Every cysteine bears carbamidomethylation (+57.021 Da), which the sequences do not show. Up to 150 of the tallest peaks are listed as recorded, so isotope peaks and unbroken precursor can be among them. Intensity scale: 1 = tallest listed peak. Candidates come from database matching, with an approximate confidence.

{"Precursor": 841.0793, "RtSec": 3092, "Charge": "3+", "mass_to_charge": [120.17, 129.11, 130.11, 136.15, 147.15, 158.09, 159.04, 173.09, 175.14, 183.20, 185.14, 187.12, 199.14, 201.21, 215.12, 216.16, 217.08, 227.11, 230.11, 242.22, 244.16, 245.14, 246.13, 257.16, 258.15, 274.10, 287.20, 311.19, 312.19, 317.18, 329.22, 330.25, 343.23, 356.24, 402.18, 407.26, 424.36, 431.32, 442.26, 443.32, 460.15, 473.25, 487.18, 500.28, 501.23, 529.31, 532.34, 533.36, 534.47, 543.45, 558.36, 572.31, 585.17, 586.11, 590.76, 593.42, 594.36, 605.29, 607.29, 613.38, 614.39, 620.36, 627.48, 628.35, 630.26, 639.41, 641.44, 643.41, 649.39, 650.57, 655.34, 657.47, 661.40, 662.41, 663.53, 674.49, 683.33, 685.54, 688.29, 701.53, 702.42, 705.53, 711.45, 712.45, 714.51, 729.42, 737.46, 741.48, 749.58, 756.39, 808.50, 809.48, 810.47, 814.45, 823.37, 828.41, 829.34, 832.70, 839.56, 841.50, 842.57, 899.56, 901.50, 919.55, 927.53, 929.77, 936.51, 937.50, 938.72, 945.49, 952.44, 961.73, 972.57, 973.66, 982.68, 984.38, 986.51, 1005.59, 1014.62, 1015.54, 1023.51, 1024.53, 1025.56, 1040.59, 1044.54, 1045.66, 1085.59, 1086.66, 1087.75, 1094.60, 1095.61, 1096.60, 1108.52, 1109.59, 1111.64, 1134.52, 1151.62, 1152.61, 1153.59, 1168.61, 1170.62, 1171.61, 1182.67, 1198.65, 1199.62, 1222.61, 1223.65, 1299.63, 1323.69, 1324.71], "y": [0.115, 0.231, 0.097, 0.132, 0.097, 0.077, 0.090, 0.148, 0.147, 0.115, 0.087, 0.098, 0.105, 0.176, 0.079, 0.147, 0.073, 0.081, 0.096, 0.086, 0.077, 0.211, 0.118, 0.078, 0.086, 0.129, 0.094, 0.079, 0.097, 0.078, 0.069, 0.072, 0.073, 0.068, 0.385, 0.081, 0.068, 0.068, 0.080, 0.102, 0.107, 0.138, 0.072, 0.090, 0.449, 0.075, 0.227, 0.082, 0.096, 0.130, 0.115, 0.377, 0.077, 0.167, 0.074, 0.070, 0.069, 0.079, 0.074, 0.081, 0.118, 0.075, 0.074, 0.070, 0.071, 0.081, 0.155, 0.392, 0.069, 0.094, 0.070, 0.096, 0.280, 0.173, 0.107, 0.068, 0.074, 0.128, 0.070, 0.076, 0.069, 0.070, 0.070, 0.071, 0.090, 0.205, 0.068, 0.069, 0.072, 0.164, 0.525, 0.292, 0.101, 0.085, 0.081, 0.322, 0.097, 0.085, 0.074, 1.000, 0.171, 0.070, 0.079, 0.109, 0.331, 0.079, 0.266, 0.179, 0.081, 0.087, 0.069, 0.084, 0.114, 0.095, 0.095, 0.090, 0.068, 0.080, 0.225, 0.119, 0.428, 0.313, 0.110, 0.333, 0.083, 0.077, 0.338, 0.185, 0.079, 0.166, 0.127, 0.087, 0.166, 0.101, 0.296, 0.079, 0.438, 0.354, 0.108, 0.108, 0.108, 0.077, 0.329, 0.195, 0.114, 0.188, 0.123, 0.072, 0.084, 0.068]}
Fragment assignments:
| m/z | ion |
|---|---|
| 175.14 | y1 |
| 317.18 | y3 |
| 431.32 | y4 |
| 532.34 | y5 |
| 661.40 | y6 |
| 808.50 | y7 |
| 936.51 | y8 |
| 1023.51 | y9 |
| 1094.60 | y10 |
| 1151.62 | y11 |
| 1222.61 | y12 |
| 1323.69 | y13 |
| 982.68 | y19++ |
| 201.21 | b2 |
| 330.25 | b3 |
| 443.32 | b4 |
| 558.36 | b5 |
| 828.41 | b7 |
| 899.56 | b8 |
| 1014.62 | b9 |
| 1085.59 | b10 |
| 543.45 | b10++ |
| 1198.65 | b11 |
| 1299.63 | b12 |
| 650.57 | b12++ |
| 714.51 | b14++ |
| 1134.52 | y11-NH3 |
| 183.20 | b2-H2O |
| 312.19 | b3-H2O |
| 120.17 | F immonium |
| 533.36 | y5 13C |
| 809.48 | y7 13C |
| 829.34 | b7 13C |
| 937.50 | y8 13C |
| 1015.54 | b9 13C |
| 1024.53 | y9 13C |
| 1086.66 | b10 13C |
| 1095.61 | y10 13C |
| 1152.61 | y11 13C |
| 1199.62 | b11 13C |
| 1223.65 | y12 13C |
| 1324.71 | y13 13C |
Call: LSELDNRADALTAGASQFETNAAR (prob. 0.99)
Mods: none; Molecular formula: C104H169N33O40; Theoretical neutral mass: 2520.2205 Da; Mass error: -1.7 ppm; Matched intensity: 36%; Neutral mass: 2520.216 Da; Order not fixed by the main ion series: L1-S2, N6-R7

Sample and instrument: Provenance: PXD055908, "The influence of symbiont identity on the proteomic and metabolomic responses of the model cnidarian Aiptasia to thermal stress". The sample analysed here came from Exaiptasia diaphana. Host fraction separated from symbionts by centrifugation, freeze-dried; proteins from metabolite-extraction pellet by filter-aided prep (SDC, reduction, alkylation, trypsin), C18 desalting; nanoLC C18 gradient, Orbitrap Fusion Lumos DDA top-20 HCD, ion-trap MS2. Sample details: material: host tissue fraction (symbionts removed). Enzyme used for proteolysis: trypsin. Instrument and fragmentation method: Orbitrap Fusion Lumos, HCD. Fragment tolerance: 0.5 m/z.